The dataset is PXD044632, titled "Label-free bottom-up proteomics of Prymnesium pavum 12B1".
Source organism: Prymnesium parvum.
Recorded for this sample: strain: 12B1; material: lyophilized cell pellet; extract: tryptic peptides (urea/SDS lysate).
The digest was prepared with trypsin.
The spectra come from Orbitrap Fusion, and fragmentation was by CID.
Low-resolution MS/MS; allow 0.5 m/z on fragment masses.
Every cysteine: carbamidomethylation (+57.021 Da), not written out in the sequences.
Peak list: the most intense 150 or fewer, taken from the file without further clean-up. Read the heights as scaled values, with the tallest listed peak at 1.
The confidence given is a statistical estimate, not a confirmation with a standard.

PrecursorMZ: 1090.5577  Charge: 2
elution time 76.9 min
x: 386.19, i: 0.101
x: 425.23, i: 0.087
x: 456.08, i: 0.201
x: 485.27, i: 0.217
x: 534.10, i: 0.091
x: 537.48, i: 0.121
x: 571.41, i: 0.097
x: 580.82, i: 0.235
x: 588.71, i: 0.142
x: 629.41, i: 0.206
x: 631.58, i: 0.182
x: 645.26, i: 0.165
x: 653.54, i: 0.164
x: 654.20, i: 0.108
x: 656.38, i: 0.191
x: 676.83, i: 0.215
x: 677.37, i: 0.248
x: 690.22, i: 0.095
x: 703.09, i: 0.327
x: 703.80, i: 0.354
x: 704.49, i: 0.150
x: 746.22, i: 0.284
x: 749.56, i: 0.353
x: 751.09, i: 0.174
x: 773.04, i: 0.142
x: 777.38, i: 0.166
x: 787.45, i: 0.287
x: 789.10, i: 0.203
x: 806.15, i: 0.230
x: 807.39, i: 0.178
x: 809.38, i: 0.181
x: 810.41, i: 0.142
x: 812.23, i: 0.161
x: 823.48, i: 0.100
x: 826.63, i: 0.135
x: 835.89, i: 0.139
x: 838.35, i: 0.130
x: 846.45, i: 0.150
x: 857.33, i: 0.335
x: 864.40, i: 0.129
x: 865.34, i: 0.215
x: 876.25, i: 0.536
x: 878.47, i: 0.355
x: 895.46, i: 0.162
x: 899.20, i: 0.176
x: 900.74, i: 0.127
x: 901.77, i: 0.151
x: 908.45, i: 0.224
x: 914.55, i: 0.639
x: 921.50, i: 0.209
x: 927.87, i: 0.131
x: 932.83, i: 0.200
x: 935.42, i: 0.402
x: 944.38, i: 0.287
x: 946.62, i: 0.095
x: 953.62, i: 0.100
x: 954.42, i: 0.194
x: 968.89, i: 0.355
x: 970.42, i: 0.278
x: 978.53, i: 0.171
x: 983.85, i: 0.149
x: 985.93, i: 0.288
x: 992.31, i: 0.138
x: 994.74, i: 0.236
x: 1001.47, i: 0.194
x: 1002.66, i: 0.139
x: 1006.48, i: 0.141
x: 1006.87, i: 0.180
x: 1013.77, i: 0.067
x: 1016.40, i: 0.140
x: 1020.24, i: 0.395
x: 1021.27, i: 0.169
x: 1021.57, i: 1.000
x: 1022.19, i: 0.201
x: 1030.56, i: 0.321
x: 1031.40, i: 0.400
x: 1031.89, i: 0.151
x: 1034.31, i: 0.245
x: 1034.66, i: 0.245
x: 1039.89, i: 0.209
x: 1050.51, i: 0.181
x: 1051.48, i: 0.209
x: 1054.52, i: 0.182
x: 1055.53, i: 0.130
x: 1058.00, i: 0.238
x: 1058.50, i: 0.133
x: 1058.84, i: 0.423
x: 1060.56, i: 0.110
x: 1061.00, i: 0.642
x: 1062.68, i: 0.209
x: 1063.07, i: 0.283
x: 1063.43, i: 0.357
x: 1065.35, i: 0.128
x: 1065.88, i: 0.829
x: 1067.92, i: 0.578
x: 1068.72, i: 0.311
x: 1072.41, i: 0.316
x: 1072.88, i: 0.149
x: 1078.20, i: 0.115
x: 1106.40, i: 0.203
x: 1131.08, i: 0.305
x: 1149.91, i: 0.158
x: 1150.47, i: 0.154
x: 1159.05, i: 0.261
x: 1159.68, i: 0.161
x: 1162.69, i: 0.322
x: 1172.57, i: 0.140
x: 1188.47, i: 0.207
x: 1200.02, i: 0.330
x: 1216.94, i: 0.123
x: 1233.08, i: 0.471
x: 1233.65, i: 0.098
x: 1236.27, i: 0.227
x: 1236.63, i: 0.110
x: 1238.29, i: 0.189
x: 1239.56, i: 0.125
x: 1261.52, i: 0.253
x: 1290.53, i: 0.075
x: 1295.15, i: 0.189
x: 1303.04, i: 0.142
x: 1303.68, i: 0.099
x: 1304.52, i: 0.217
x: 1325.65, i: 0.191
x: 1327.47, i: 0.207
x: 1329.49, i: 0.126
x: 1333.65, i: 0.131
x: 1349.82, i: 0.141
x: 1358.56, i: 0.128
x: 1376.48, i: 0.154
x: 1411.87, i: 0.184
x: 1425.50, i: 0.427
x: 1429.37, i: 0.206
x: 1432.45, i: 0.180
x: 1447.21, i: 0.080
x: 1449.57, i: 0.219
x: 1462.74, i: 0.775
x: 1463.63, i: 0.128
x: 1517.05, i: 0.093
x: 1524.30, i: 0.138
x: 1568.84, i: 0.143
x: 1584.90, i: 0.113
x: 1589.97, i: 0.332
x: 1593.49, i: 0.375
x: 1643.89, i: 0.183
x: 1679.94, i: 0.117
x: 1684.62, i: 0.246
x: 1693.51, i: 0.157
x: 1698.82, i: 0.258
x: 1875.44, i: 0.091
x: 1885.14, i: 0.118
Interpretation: GGGPQHLALLSQPAGSINGSYR [90%]
Modifications: none; Calculated mass: 2179.1134 Da; Precursor mass error: -5.8 ppm; Matched intensity: 12%; Bond coverage: 9 of 21; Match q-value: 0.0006; Source protein: phosphoenolpyruvate carboxylase (AB1Y20_013305, A0AB34IN59); Protein positions: 645-666; Neutral mass: 2179.101 Da; Order not shown by the fragments: G1-H6, L7-A8, P13-I17, S20-R22
Ion assignments: 425.23 (y3); 534.10 (b6); 878.47 (b19++); 944.38 (b10); 1013.77 (b11-H2O); 1021.57 (y10); 1031.40 (b11); 1159.68 (b12); 1236.63 (y12); 1239.56 (b13-NH3); 1349.82 (y13); 1462.74 (y14); 1463.63 (y14 iso1); 1584.90 (b17); 1698.82 (b18)